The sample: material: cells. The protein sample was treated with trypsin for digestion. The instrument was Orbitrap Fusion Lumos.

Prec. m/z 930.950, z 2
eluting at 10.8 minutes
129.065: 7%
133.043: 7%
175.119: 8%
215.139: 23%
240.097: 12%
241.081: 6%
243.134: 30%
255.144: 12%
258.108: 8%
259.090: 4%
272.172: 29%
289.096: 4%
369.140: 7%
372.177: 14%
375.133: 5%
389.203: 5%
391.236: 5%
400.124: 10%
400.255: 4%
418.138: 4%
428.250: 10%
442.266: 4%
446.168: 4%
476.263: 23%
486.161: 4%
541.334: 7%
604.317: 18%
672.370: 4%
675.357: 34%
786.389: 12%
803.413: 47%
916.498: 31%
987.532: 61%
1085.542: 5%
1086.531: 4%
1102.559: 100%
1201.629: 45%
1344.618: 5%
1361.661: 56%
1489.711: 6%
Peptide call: LEEQC[Carbamidomethyl]VDALQAQGFPR
Confidence in the match: high, 99%
Mods: carbamidomethylation on C5
Explained intensity: 90%
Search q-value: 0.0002
Precursor neutral mass: 1859.885 Da
Stretches of unproven order: L1-E2, G13-F14
Fragment ions:
  175.12 y1
  272.17 y2
  476.26 y4
  604.32 y5
  675.36 y6
  803.41 y7
  916.50 y8
  987.53 y9
  1102.56 y10
  1201.63 y11
  1361.66 y12
  1489.71 y13
  243.13 b2
  372.18 b3
  255.14 y2-NH3
  786.39 y7-NH3
  1085.54 y10-NH3
  1344.62 y12-NH3
  215.14 a2
  240.10 internal EQ-H2O
  241.08 internal EE-H2O
  258.11 internal EQ
  259.09 internal EE
  289.10 internal QC[Carbamidomethyl]
  375.13 internal C[Carbamidomethyl]VD
  418.14 internal EQC[Carbamidomethyl]
  446.17 internal C[Carbamidomethyl]VDA
  133.04 C(cam) immonium